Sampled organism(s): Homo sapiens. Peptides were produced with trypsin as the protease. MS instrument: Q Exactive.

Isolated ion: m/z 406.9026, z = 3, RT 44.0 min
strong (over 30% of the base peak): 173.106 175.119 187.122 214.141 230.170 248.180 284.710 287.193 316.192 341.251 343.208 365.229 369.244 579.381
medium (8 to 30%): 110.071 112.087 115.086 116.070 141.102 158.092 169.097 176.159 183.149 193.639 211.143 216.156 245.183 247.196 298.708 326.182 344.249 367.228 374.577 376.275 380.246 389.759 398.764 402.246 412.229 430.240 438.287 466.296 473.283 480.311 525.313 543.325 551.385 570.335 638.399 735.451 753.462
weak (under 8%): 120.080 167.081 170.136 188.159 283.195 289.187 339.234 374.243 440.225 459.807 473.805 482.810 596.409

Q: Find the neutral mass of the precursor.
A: A neutral mass of 1217.686 Da follows from (m/z − 1.00728) × 3.

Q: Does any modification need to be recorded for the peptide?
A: Yes (a TMT 6/10/11-plex tag on the N-terminus and phosphorylation on S5).

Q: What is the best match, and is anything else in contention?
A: (tmt)-RPLIS(ph)PAR
Assignment confidence: very high

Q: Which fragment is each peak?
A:
112.087 imm R-NH3
158.092 y1-NH3
175.119 y1
193.639 b1²⁺
230.170 cleaved tag
298.708 b3²⁺
326.182 y3-NH3
343.208 y3
374.243 precursor-H3PO4³⁺
374.577 precursor-H3PO4³⁺ iso1
389.759 b5-H3PO4²⁺
412.229 y4-H3PO4
430.240 b5-NH3²⁺
438.287 b6-H3PO4²⁺
466.296 b2-NH3
473.805 b7-H3PO4²⁺
525.313 y5-H3PO4
579.381 b3-NH3
596.409 b3
638.399 y6-H3PO4
735.451 y7-H3PO4

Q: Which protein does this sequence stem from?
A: Transmembrane protein 201 (TMEM201, Q5SNT2), residues 525 to 532.

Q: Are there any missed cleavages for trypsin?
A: None present.

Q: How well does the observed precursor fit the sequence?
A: By calculation the m/z is 406.9022, which means an error of +0.9 ppm.

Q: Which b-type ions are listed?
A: b1 and b3.